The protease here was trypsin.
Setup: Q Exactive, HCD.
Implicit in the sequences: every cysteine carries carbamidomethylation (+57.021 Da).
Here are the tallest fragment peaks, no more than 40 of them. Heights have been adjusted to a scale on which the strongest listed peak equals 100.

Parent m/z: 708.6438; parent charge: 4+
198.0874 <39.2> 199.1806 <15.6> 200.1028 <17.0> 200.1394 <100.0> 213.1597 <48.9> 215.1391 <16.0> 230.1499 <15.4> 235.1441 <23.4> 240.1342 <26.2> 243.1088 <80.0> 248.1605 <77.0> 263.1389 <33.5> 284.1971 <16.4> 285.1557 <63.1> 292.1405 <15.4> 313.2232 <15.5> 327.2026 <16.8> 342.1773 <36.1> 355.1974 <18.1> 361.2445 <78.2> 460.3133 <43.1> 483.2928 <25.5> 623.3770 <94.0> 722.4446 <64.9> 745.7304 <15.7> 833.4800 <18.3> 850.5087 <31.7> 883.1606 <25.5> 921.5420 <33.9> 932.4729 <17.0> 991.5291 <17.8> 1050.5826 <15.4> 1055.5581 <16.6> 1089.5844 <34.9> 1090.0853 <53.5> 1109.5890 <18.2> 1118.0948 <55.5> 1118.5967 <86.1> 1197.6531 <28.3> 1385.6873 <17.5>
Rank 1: not identified
Neutral mass: 2830.546 Da